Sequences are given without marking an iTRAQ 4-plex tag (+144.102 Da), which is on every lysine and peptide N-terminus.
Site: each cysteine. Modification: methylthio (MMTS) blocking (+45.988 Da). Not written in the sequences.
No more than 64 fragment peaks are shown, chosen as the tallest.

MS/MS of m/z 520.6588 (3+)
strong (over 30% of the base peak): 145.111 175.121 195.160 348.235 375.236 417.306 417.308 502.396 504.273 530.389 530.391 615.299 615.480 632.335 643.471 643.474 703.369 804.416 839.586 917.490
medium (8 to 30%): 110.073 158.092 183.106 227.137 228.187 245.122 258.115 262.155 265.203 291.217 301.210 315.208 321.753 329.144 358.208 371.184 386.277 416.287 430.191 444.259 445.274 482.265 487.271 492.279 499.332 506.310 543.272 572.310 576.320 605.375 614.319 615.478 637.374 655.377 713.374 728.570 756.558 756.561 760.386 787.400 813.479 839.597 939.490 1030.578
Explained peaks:
| m/z | ion |
|---|---|
| 158.092 | y1-NH3+ |
| 175.121 | y1+ |
| 245.122 | y2-NH3+ |
| 262.155 | y2+ |
| 329.144 | internal AQE |
| 358.208 | y3-NH3+ |
| 375.236 | y3+ |
| 417.306 | b1+ |
| 430.191 | internal TAQE |
| 502.396 | a2+ |
| 504.273 | y4+ |
| 530.391 | b2+ |
| 614.319 | y5-H2O+ |
| 615.299 | y5-NH3+ |
| 615.480 | a3+ |
| 632.335 | y5+ |
| 643.474 | b3+ |
| 703.369 | y6+ |
| 756.558 | b4+ |
| 787.400 | y7-NH3+ |
| 804.416 | y7+ |
| 839.597 | b5-H2O+ |
| 917.490 | y8+ |
| 1030.578 | y9+ |
Sequence: KLLLTAQEISR (secure, 99%)
Modified residues: only the fixed ones | Monoisotopic mass: 1558.9650 Da | Mass error: -6.7 ppm | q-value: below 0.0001 | Protein's organism: Acidithiobacillus ferrooxidans | Residues whose order the peaks leave open: none

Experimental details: This one is from Acidithiobacillus ferrooxidans ATCC 53993. Sample conditions: strain: ATCC 53993; material: cells; itraq mix: control (114), adapted to 100 mM CdSO4 (115), 60 min shock in 75 mM CdSO4 (116). Proteolysis was carried out with trypsin. Run on TripleTOF 5600.